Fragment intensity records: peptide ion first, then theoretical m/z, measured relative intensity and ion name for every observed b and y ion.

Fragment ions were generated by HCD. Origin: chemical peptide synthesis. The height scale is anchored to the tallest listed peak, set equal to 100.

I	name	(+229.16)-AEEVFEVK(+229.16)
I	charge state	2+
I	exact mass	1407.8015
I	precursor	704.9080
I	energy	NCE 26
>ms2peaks
301.21/49 <b1>
376.28/91 <y1>
430.25/54 <b2>
475.34/90 <y2>
559.29/100 <b3>
604.39/38 <y3>
658.36/87 <b4>
751.46/90 <y4>
805.43/42 <b5>
850.52/73 <y5>
934.47/93 <b6>
979.57/44 <y6>
1033.54/78 <b7>
1108.61/52 <y7>

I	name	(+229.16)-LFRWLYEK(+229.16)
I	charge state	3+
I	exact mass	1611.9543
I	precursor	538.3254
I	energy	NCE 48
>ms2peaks
323.72/57 <b3 2+>
343.25/99 <b1>
376.28/100 <y1>
416.76/10 <b4 2+>
473.30/8 <b5 2+>
490.32/53 <b2>
505.32/76 <y2>
554.83/4 <b6 2+>
562.33/4 <y6 2+>
619.35/8 <b7 2+>
635.86/4 <y7 2+>
646.42/8 <b3>
668.38/75 <y3>
781.47/24 <y4>
945.59/3 <b5>
967.55/10 <y5>
1108.65/3 <b6>
1237.69/3 <b7>

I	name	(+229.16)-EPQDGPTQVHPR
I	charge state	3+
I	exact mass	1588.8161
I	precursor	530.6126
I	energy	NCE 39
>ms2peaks
175.12/46 <y1>
205.12/6 <y3 2+>
254.65/1 <y4 2+>
272.17/76 <y2>
359.21/100 <b1>
369.21/1 <y6 2+>
409.23/38 <y3>
417.73/4 <y7 2+>
446.24/3 <y8 2+>
456.27/14 <b2>
508.30/38 <y4>
584.32/34 <b3>
636.36/39 <y5>
699.35/52 <b4>
737.41/41 <y6>
756.37/56 <b5>
834.46/20 <y7>
891.48/15 <y8>
954.47/4 <b7>
1006.51/5 <y9>
1082.53/5 <b8>

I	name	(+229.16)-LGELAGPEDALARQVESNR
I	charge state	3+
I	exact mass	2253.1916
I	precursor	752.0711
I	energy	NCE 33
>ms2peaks
175.12/38 <y1>
343.25/25 <b1>
376.19/31 <y3>
400.28/6 <b2>
505.24/6 <y4>
529.32/44 <b3>
572.32/100 <y10 2+>
604.30/6 <y5>
629.83/19 <y11 2+>
642.40/38 <b4>
713.44/44 <b5>
732.36/19 <y6>
742.88/6 <y13 2+>
770.46/44 <b6>
806.91/12 <y15 2+>
863.45/12 <y16 2+>
940.01/12 <b16 2+>
956.48/25 <y18 2+>
996.56/6 <b8>
1040.55/19 <b18 2+>
1111.58/31 <b9>
1182.62/6 <b10>

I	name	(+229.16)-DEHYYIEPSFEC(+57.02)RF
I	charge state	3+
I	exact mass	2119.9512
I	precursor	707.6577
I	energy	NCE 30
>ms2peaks
166.09/2 <y1>
306.15/41 <b3 2+>
322.19/2 <y2>
345.20/8 <b1>
387.68/100 <b4 2+>
469.22/93 <b5 2+>
471.71/26 <y7 2+>
474.24/11 <b2>
482.22/11 <y3>
525.76/24 <b6 2+>
590.28/30 <b7 2+>
611.30/57 <b3>
638.81/1 <b8 2+>
758.33/8 <y5>
774.36/21 <b4>
845.36/12 <y6>
937.43/10 <b5>
942.41/75 <y7>
1050.51/4 <b6>
1071.46/20 <y8>
1179.55/6 <b7>
1184.54/12 <y9>
1347.60/5 <y10>